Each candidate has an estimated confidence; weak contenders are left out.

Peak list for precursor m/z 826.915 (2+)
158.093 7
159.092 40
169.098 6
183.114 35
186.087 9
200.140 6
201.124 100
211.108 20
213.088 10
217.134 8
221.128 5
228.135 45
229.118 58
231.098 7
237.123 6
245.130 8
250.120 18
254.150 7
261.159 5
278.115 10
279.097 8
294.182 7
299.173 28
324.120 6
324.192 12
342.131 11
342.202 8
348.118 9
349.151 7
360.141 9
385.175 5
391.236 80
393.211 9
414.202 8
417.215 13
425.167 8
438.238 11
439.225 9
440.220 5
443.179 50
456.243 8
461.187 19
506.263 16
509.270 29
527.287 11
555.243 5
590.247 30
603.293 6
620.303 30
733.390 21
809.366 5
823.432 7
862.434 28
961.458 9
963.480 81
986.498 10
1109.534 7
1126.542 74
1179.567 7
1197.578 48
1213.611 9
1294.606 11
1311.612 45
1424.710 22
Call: EVLNAYTELNDPFK (near certain, 99%)
Mods: none | Formula: C75H113N17O25 | Bond coverage: 11 of 13 | Order taken from the database: E1-V2, F13-K14
Fragment matches: 294.182 (y2); 391.236 (y3); 506.263 (y4); 620.303 (y5); 733.390 (y6); 862.434 (y7); 963.480 (y8); 1126.542 (y9); 1197.578 (y10); 1311.612 (y11); 1424.710 (y12); 229.118 (b2); 342.202 (b3); 456.243 (b4); 527.287 (b5); 1179.567 (y10-H2O); 1294.606 (y11-NH3); 211.108 (b2-H2O); 324.192 (b3-H2O); 438.238 (b4-H2O); 439.225 (b4-NH3); 509.270 (b5-H2O); 201.124 (a2); 158.093 (int(NA-CO)); 186.087 (int(NA)); 200.140 (int(LN-CO)); 213.088 (int(DP)); 217.134 (int(PF-CO)); 228.135 (int(LN)); 231.098 (int(TE)); 245.130 (int(PF)); 299.173 (int(LNA)); 349.151 (int(NAY))

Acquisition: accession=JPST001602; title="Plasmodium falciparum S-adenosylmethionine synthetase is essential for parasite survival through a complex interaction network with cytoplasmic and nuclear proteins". Sample conditions: organism: Plasmodium falciparum; strain: NF54; extract: streptavidin pull-down of biotinylated proteins; method: nanoLC-MS/MS Orbitrap Exploris 480 DDA positive mode. Protein cleavage by trypsin. MS2 fragmentation method: HCD.